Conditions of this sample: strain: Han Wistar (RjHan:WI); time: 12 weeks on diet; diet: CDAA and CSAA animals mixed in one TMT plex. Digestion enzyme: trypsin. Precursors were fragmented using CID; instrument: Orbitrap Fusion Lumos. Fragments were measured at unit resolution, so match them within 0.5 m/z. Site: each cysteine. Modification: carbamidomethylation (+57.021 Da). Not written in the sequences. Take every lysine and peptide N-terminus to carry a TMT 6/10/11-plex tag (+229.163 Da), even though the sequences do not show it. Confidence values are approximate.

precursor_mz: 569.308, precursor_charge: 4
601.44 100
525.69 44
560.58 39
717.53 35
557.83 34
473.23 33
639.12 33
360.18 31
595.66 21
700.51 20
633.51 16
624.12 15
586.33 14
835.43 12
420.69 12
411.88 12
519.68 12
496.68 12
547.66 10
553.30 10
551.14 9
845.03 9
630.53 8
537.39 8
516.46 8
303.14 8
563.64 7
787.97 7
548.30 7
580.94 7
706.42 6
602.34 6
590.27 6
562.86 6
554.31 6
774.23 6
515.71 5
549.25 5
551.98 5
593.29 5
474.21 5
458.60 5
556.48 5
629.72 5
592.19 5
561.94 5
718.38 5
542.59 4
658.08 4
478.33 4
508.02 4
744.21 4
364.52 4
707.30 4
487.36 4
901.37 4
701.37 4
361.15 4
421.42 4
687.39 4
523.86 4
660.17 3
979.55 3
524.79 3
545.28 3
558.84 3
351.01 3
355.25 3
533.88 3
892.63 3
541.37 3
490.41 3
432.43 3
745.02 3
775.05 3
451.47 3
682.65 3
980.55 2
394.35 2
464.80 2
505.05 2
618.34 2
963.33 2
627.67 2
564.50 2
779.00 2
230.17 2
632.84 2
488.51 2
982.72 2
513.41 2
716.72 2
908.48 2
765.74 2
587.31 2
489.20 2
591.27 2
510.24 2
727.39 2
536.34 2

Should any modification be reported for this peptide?
No, there is none to report.

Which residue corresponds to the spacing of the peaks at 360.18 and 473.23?
The gap is 113.05, which matches leucine or isoleucine (L/I), residue mass 113.08.

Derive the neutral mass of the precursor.
M = (m/z − 1.00728) × 4 = 2273.203 Da.

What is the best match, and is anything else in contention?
{"GATLSHHNIVNNSNLIGQR": "strong, 95%"}

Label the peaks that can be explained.
601.44	b(15)+++
525.69	b(13)+++
557.83	y(10)++
473.23	y(4)+
639.12	b(16)+++
360.18	y(3)+
700.51	y(6)+
586.33	y(5)+
420.69	b(10)+++
496.68	b(12)+++
845.03	b(14)++
303.14	y(2)+
474.21	y(4)+ isotope
701.37	y(6)+ isotope
361.15	y(3)+ isotope
587.31	y(5)+ isotope

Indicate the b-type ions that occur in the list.
b10, b12, b13, b14, b15 and b16.